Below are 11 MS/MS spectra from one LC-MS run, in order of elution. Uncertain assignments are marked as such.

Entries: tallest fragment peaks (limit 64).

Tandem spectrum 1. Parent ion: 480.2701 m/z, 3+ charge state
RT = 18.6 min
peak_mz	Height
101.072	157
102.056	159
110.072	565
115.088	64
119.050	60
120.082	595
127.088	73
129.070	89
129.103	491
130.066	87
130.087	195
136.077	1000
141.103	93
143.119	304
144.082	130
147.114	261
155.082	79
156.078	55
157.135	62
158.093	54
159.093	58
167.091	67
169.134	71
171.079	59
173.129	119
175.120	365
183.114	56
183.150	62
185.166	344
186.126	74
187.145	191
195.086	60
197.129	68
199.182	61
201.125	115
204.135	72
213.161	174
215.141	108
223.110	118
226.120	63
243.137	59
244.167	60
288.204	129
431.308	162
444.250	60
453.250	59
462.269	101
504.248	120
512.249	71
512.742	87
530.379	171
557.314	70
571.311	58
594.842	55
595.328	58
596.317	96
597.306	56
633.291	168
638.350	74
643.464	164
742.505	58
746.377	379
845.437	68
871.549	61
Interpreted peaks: [(147.114, "y1 +K"), (742.505, "y7"), (871.549, "y8 +E"), (594.842, "y11(2+) +STE"), (638.350, "y12(2+) +S"), (130.087, "y1-NH3"), (223.110, "a2"), (136.077, "imm(Y)")]
Match: YSSTEEVLVAAK(+14.02)K
Probability correct: 0.35
Observed mass: 1437.788 Da

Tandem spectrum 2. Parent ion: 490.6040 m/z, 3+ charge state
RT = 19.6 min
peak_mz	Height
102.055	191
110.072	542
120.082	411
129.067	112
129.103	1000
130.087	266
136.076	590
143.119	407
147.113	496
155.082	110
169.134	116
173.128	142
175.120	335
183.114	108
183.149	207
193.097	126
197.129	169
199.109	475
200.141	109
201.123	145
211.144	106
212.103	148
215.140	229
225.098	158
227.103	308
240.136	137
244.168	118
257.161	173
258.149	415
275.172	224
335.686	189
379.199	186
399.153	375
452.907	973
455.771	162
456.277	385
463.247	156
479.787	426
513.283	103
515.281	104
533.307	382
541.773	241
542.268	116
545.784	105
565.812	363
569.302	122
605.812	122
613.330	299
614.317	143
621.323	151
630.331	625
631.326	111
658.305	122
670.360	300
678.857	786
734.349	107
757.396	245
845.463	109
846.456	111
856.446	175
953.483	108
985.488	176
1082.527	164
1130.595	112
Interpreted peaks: [(147.113, "y1 +K"), (275.172, "y2 +Q"), (845.463, "y7"), (479.787, "y8(2+) +L"), (1130.595, "y10 +GD"), (565.812, "y10(2+)"), (630.331, "y11(2+) +E"), (678.857, "y12(2+) +P"), (452.907, "y12(3+)"), (211.144, "b2 +LP"), (953.483, "b9"), (129.103, "y1-H2O"), (130.087, "y1-NH3"), (257.161, "y2-H2O"), (258.149, "y2-NH3"), (621.323, "y11-H2O(2+)"), (379.199, "b4-H2O"), (183.149, "a2"), (399.153, "int PEGD"), (102.055, "imm(E)")]
Match: LPEGDLGK(+14.02)EIEQK
Probability correct: 0.50
Lower-ranked matches: LPEGDLGKE(+14.02)IEQK (0.20); LPEGDLGKEIE(+14.02)QK (0.15)
Too few site-determining ions to place the modification firmly.
Observed mass: 1468.790 Da

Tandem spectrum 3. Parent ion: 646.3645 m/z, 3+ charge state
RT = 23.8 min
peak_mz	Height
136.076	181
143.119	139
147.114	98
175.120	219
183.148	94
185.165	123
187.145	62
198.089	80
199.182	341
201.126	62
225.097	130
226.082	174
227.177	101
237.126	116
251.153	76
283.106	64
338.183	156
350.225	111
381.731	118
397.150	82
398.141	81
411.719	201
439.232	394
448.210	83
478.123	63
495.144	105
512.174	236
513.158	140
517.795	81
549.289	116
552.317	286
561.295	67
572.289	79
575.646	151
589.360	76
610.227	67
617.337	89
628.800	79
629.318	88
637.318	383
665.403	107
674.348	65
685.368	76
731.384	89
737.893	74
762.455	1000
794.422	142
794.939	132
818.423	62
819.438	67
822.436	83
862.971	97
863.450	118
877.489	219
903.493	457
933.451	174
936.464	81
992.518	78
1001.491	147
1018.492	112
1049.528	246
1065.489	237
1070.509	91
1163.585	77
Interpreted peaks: [(175.120, "y1 +R"), (589.360, "y5"), (903.493, "y8 +GQE"), (737.893, "y12(2+)"), (794.422, "y13(2+) +L"), (862.971, "y14(2+) +H"), (575.646, "y14(3+)"), (350.225, "b3 +LVH"), (517.795, "b8(2+)"), (1001.491, "y9-NH3"), (185.165, "a2")]
Match: LVHLQK(+14.02)WDGQETTLVR
Probability correct: 0.30
Lower-ranked matches: LVHLQKWD(+14.02)GQETTLVR (0.05)
Too few site-determining ions to place the modification firmly.
Observed mass: 1936.072 Da

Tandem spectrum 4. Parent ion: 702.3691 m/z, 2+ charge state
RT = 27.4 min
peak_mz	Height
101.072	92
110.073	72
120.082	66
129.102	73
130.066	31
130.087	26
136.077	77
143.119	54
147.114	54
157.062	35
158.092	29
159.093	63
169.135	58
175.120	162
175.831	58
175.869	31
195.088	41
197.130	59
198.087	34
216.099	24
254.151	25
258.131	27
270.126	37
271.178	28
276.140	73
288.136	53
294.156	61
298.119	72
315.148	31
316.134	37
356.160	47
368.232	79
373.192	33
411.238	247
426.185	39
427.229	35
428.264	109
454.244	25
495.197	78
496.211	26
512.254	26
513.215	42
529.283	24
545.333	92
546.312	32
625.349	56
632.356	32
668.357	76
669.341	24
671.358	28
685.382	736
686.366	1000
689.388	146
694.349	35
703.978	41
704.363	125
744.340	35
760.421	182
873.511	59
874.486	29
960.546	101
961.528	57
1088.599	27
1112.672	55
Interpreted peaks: [(545.333, "y5"), (632.356, "y6 +S"), (689.388, "y7 +G"), (760.421, "y8 +A"), (873.511, "y9 +L"), (960.546, "y10 +S"), (1088.599, "y11 +Q"), (316.134, "b2 +EW"), (298.119, "b2-H2O"), (426.185, "b3-H2O"), (513.215, "b4-H2O"), (288.136, "a2"), (101.072, "imm(Q)"), (159.093, "imm(W)")]
Match: EWQSLAGSPSSK(+14.02)L
Probability correct: 0.85
Monoisotopic mass: 1402.7092 Da; Share of listed intensity explained: 19%; Source protein: Peroxisomal bifunctional enzyme (EHHADH, Q08426); Observed mass: 1402.724 Da

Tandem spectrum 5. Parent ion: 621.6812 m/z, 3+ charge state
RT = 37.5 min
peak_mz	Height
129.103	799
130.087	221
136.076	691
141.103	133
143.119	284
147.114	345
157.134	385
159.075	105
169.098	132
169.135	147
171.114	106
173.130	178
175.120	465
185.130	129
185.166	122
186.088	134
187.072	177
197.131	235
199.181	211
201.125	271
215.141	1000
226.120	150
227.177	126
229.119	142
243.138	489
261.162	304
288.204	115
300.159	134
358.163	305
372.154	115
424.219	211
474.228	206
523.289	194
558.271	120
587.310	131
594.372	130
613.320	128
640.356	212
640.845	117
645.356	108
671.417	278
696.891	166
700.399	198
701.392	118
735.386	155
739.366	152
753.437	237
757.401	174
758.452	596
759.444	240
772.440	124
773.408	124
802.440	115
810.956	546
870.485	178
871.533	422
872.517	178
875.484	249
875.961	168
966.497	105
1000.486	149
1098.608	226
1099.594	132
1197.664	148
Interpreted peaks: no assignments
Match: unassigned
Observed mass: 1862.022 Da

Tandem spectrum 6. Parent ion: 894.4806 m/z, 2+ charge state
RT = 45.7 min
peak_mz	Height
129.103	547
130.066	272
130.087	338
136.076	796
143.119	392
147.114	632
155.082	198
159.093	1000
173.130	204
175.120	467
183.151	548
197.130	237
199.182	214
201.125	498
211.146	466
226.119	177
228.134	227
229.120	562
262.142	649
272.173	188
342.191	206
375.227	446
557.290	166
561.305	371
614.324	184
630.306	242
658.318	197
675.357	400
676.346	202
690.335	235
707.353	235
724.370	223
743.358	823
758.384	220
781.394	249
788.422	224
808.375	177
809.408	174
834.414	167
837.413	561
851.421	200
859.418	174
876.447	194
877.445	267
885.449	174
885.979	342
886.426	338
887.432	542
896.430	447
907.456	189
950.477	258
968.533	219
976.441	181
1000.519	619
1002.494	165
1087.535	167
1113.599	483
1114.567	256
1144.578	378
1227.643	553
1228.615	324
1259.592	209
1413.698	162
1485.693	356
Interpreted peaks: no assignments
Match: none found
Observed mass: 1786.947 Da

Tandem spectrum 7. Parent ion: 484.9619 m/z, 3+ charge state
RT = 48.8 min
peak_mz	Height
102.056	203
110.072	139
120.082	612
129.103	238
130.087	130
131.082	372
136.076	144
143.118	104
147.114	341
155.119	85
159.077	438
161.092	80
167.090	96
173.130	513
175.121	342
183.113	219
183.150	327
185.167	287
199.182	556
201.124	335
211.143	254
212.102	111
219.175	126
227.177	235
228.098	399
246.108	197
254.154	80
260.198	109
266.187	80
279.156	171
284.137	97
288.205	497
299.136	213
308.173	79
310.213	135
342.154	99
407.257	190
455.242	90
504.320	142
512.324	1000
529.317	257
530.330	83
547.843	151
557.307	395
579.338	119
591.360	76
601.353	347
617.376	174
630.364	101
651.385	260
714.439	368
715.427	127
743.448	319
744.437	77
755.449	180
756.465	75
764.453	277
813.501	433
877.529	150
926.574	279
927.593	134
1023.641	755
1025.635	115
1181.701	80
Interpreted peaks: [(147.114, "y1 +K"), (260.198, "y2 +L"), (601.353, "y4 +H(+57.02)F"), (714.439, "y5 +I"), (813.501, "y6 +V"), (926.574, "y7 +L"), (1023.641, "y8 +P"), (512.324, "y8(2+)"), (547.843, "y9(2+) +A"), (1181.701, "y10 +S"), (591.360, "y10(2+)"), (201.124, "b2 +LS"), (129.103, "y1-H2O"), (130.087, "y1-NH3"), (183.113, "b2-H2O"), (254.154, "b3-H2O"), (173.130, "a2"), (131.082, "int SA-CO"), (159.077, "int SA"), (183.150, "int PL-CO"), (211.143, "int PL"), (228.098, "int SAS-H2O"), (246.108, "int SAS"), (308.173, "int IH(+57.02)"), (310.213, "int PLV"), (455.242, "int IH(+57.02)F"), (617.376, "int PLVIH(+57.02)"), (764.453, "int PLVIH(+57.02)F"), (110.072, "imm(H)"), (120.082, "imm(F)")]
Match: LSASAPLVIH(+57.02)FLK
Probability correct: 0.75
Observed mass: 1451.864 Da

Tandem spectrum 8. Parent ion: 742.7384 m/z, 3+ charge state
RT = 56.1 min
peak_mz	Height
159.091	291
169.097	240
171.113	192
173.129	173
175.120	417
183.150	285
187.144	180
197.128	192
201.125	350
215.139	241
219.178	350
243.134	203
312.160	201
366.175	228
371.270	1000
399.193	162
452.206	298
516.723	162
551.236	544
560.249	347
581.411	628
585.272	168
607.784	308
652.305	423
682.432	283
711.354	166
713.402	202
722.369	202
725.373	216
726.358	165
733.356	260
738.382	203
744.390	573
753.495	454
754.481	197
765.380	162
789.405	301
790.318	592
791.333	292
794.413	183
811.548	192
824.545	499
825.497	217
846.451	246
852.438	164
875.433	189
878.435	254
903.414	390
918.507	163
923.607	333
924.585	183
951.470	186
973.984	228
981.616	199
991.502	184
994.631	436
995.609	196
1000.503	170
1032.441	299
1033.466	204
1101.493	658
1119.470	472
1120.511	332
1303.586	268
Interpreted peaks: [(371.270, "y3 +PK(+14.02)L"), (581.411, "y5 +PI"), (753.495, "y7 +AT"), (824.545, "y8 +A"), (923.607, "y9 +V"), (994.631, "y10 +A"), (790.318, "b7"), (903.414, "b8 +I"), (452.206, "b8(2+)"), (1032.441, "b9 +E"), (516.723, "b9(2+)"), (1119.470, "b10 +S"), (560.249, "b10(2+)"), (1303.586, "b12 +IA"), (652.305, "b12(2+)"), (551.236, "b10-H2O(2+)"), (607.784, "b11-H2O(2+)")]
Match: RGTDEC(+57.02)AIESIAVAATPIPK(+14.02)L
Probability correct: 0.40
Observed mass: 2225.193 Da

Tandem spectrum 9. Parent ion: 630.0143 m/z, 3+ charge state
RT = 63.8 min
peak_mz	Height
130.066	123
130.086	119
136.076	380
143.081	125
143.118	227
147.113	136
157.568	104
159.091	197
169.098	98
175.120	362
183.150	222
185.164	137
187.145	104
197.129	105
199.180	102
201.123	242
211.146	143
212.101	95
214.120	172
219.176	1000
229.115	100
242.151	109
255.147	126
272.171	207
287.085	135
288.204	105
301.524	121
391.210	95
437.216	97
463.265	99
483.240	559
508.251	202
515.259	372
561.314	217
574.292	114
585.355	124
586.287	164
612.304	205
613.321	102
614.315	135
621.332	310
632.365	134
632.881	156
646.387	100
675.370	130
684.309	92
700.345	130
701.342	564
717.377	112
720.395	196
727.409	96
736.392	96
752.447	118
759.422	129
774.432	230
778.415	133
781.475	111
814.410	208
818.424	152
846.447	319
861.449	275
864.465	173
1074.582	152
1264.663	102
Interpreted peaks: [(175.120, "y1 +R"), (272.171, "y2 +P"), (515.259, "y5 +GGE"), (701.342, "y6 +W"), (814.410, "y7 +I"), (437.216, "b4"), (508.251, "b5 +A"), (621.332, "b6 +L"), (720.395, "b7 +V"), (864.465, "b9 +GS"), (1074.582, "b11 +PI"), (255.147, "y2-NH3"), (684.309, "y6-NH3"), (759.422, "b8-H2O"), (846.447, "b9-H2O"), (159.091, "imm(W)")]
Match: (+27.99)-ASLHALVGSPIIWGGEPR
Probability correct: 0.70
Lower-ranked matches: AS(+27.99)LHALVGSPIIWGGEPR (0.05)
Too few site-determining ions to place the modification firmly.
Observed mass: 1887.021 Da

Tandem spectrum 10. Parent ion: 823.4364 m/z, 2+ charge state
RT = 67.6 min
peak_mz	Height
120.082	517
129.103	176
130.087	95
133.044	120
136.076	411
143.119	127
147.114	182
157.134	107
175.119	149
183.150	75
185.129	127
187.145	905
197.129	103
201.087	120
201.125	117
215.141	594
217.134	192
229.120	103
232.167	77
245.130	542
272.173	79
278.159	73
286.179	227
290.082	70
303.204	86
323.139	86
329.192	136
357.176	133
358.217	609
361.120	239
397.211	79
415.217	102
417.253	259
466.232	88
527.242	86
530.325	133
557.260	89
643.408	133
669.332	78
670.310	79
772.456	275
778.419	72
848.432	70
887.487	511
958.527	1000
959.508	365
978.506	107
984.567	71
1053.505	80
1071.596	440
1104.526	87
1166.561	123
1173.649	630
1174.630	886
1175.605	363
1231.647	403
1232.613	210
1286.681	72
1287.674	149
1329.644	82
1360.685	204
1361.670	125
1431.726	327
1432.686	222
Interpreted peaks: no assignments
Match: unknown
Observed mass: 1644.858 Da

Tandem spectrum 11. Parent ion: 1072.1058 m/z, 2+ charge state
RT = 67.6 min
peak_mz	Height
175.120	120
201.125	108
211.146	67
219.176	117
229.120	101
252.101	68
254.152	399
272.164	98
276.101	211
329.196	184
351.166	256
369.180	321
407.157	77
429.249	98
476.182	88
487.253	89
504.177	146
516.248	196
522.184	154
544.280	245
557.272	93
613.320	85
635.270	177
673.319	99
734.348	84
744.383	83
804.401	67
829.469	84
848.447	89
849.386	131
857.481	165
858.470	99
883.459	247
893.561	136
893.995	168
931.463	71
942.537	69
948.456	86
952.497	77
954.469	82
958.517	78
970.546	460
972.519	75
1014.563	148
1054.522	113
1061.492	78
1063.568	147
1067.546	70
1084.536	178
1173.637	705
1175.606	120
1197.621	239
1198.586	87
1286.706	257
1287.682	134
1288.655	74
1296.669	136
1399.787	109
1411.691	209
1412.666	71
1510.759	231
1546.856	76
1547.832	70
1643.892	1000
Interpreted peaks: [(175.120, "y1 +R"), (329.196, "y3 +PG"), (848.447, "y8"), (1173.637, "y11 +PVE"), (1286.706, "y12 +L"), (1399.787, "y13 +L"), (1546.856, "y14 +F"), (1643.892, "y15 +P"), (1014.563, "y18(2+) +LEK(+14.02)"), (229.120, "b2 +DL"), (744.383, "b6"), (857.481, "b7 +L"), (970.546, "b8 +L"), (858.470, "b15(2+)"), (201.125, "a2"), (1063.568, "prec-NH3(2+)")]
Match: DLEK(+14.02)PFLLPVEAVYSVPGR
Probability correct: 0.65
Lower-ranked matches: DLE(+14.02)KPFLLPVEAVYSVPGR (0.25)
Too few site-determining ions to place the modification firmly.
Source protein: Elongation factor Tu, mitochondrial (TUFM, P49411); Observed mass: 2142.197 Da

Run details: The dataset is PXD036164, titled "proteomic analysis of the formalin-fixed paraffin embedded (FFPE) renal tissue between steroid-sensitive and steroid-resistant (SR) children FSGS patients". The sample was sourced from Homo sapiens. The sample: material: kidney biopsy, formalin-fixed paraffin-embedded; clinical group: focal segmental glomerulosclerosis (children). Proteins were digested with trypsin. The mass spectrometer used was Q Exactive HF, with HCD as the fragmentation method.